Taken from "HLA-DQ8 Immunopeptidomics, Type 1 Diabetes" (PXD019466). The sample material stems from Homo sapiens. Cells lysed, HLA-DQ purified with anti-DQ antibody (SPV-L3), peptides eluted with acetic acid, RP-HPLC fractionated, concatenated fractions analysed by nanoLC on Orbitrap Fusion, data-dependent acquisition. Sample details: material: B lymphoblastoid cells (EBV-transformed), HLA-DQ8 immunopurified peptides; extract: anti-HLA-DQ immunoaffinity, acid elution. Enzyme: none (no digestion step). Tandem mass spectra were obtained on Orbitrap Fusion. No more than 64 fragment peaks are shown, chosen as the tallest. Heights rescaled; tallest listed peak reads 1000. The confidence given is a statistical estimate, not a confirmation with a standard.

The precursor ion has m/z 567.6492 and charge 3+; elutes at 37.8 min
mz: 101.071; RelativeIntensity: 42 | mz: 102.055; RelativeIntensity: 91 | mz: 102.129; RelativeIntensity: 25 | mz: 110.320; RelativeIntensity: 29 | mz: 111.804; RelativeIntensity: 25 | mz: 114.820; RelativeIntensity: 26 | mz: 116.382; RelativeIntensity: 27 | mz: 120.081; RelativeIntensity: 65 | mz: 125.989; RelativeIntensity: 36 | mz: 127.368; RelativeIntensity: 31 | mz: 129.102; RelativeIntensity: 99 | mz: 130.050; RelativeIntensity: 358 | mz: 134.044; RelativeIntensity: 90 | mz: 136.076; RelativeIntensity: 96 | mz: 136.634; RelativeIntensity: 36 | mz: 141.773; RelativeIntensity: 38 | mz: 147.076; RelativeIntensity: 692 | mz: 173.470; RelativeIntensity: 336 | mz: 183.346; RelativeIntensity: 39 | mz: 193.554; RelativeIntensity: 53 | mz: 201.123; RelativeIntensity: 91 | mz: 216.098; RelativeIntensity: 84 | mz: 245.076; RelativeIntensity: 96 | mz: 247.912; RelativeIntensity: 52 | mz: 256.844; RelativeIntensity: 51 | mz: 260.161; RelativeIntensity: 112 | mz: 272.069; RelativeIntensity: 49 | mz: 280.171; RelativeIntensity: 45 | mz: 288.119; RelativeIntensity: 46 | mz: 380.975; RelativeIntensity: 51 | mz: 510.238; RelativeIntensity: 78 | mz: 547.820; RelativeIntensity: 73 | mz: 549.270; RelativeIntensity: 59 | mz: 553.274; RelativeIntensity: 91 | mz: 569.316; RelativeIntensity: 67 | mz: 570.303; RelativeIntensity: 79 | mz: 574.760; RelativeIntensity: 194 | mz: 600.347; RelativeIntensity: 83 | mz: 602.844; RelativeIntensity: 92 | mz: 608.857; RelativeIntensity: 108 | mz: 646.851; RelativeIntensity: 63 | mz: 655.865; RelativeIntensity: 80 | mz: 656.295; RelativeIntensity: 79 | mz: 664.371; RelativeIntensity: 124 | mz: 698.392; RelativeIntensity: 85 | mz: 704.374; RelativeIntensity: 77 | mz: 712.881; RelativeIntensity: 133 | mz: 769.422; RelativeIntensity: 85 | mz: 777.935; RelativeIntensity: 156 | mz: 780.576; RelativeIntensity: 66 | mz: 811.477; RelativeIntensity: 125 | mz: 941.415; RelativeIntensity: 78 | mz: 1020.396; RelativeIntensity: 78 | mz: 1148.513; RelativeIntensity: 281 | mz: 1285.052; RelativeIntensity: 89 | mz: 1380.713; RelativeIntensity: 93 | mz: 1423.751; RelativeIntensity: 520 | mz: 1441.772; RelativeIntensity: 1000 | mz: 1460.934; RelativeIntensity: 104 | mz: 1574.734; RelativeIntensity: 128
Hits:
1. QGRLDKLTVTSQNLQ	0.99
PTMs: none
Chemical formula: C71H125N23O25
Calculated monoisotopic mass: 1699.9217 Da
Mass error: +2.4 ppm
Matched intensity: 55%
Ions assigned: 101.07 is a1, 130.05 is y1-NH3, 147.08 is y1, 201.12 is int(TV), 216.10 is int(SQ), 260.16 is y2, 547.82 is b10-H2O²⁺, 553.27 is b5-NH3, 570.30 is b5, 600.35 is b11²⁺, 655.87 is b12-NH3²⁺, 664.37 is b12²⁺, 698.39 is b6, 712.88 is b13-NH3²⁺, 769.42 is b14-NH3²⁺, 777.94 is b14²⁺, 811.48 is b7, 1423.75 is b13-H2O, 1441.77 is b13